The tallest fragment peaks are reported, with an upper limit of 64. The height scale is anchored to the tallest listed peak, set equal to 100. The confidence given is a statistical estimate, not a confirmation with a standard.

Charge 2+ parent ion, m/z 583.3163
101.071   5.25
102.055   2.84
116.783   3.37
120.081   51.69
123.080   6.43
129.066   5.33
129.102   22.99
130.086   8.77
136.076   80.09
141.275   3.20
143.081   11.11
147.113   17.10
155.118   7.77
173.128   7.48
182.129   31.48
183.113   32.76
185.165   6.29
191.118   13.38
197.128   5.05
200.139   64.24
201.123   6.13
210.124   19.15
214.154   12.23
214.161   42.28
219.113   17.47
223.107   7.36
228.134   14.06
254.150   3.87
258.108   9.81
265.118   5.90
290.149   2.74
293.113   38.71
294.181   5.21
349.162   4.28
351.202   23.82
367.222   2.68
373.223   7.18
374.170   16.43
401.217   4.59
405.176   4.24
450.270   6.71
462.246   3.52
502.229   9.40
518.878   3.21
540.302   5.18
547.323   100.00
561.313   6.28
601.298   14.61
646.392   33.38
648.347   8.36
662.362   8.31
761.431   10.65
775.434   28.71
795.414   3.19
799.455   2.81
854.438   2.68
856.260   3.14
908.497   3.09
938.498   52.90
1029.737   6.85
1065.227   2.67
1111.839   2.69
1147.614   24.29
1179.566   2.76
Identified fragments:
147.113  y1 +K
294.181  y2 +F
351.202  y3 +G
450.270  y4 +V
547.323  y5 +P
646.392  y6 +V
775.434  y7 +E
938.498  y8 +Y
228.134  b2 +QV
129.102  y1-18
130.086  y1-17
210.124  b2-18
374.170  b3-17
502.229  b4-18
601.298  b5-18
854.438  b8-18
101.071  a1
200.139  a2
197.128  internal-VP
254.150  internal-PVG
265.118  internal-YE-28
293.113  internal-YE
401.217  internal-PVGF
102.055  E immonium
120.081  F immonium
136.076  Y immonium
Hits:
1. QVYEVPVGFK, high
Modified residues: none | Formula: C56H84N12O15 | Monoisotopic mass: 1164.6179 Da | Mass error: +0.1 ppm | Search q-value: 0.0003 | Source protein: Phosphoglucomutase (pgm, P74643) | Residues: 388-397 | Residues the ladder does not order: Q1-V2

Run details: Sample from Synechocystis sp. PCC 6803. The study combined ribosome profiling and deep proteomics to identify nested genes in the cyanobacterium Synechocystis sp. PCC 6803. FLAG-tagged proteins, including nested-gene products and their host-gene products, with sfGFP-FLAG as control, were expressed from a rhamnose-inducible plasmid and subjected to anti-FLAG co-immunoprecipitation in triplicate. Conditions of this sample: strain: PCC 6803 wild type; material: cells; genotype: wild type carrying rhamnose-inducible FLAG-tagged protein plasmid; medium: CD medium, high-density cultivation; time: 24 h after rhamnose induction; extract: anti-FLAG co-immunoprecipitation eluate. Protein digestion was performed with trypsin. Which instrument? Q Exactive HF. Where isotope peaks gave a fragment's charge, it was converted to its singly charged m/z.